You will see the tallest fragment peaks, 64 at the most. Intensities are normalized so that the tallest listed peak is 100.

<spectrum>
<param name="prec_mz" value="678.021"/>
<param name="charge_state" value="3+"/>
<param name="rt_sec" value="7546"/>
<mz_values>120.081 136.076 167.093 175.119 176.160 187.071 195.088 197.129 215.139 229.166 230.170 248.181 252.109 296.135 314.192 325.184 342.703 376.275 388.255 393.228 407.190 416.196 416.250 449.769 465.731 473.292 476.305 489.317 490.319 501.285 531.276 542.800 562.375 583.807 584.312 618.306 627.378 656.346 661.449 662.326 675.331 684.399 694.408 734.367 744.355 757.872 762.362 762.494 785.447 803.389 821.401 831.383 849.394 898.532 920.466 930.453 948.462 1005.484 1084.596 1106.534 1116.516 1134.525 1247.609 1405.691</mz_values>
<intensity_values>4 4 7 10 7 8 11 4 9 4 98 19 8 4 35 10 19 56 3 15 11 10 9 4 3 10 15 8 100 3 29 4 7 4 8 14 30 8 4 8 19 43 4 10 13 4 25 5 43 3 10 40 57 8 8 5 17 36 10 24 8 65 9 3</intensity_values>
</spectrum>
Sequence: (tmt)-WDSGSSVGEITGHNK(tmt)
Confidence: 0.99
Formula: C82[13C]8H140N22[15N]2O29; Protein match: WD repeat-containing protein 1 (WDR1, O75083); Residues: 133-147; Protein's organism: Homo sapiens; Stretches of unproven order: none
Fragment ions: y1+ at 376.275 | y2+ at 490.319 | y3+ at 627.378 | y3++ at 314.192 | y4+ at 684.399 | y4++ at 342.703 | y5+ at 785.447 | y5++ at 393.228 | y6+ at 898.532 | y6++ at 449.769 | y8+ at 1084.596 | y8++ at 542.800 | b1+ at 416.250 | b2+ at 531.276 | b3+ at 618.306 | b4+ at 675.331 | b5+ at 762.362 | b6+ at 849.394 | b7+ at 948.462 | b8+ at 1005.484 | b9+ at 1134.525 | b10+ at 1247.609 | b12+ at 1405.691 | y2-NH3+ at 473.292 | b5-H2O+ at 744.355 | b6-H2O+ at 831.383 | b7-H2O+ at 930.453 | b9-H2O+ at 1116.516 | a1+ at 388.255 | a5+ at 734.367 | a6+ at 821.401 | a7+ at 920.466 | a9+ at 1106.534 | internal GH-CO at 167.093 | internal GE at 187.071 | internal GH at 195.088 | internal IT-H2O at 197.129 | internal IT at 215.139 | internal HN at 252.109 | internal TGH at 296.135 | tag ion at 230.170

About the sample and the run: Species sampled: Homo sapiens. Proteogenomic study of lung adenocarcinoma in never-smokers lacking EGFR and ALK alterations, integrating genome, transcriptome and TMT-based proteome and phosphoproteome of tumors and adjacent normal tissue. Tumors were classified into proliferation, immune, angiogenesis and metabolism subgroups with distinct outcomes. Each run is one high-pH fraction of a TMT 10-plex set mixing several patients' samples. The enzyme used for digestion was trypsin. Instrument: Q Exactive, HCD.